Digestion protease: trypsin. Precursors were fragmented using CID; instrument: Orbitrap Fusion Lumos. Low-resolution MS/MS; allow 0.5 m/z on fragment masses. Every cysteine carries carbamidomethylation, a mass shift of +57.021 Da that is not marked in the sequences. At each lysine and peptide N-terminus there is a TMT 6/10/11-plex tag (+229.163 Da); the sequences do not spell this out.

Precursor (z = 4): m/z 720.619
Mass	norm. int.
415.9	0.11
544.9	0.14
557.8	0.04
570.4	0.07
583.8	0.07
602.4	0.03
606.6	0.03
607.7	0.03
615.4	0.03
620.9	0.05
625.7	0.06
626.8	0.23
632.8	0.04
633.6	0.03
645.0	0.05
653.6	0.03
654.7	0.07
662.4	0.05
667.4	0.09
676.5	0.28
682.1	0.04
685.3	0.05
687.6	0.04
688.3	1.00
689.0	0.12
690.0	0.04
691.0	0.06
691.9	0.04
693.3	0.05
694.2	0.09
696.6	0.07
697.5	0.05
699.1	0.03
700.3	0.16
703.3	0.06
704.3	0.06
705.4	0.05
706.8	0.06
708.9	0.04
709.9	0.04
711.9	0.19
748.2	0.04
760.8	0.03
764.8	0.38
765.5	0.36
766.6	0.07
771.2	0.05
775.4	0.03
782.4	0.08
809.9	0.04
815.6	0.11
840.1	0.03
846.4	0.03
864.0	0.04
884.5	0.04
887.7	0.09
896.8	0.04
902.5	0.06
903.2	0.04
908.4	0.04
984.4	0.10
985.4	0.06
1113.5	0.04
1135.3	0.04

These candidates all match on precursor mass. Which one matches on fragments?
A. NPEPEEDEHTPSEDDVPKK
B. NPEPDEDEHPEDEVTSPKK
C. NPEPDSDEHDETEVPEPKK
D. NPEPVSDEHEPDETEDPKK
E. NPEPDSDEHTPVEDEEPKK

Candidate E. Matched b and y ions: 9 for A, 8 for B, 14 for C, 11 for D and 17 for E.

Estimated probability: 99%
Annotated peaks:
415.9  y3^2+
544.9  y5^2+
570.4  b3
626.8  y12-18^3+
667.4  b4
676.5  b10^2+
694.2  y14-18^3+
700.3  y14^3+
764.8  y9^2+
782.4  b5
815.6  y10^2+
887.7  b14-18^2+
984.4  b7
985.4  b7 isotope
1113.5  b8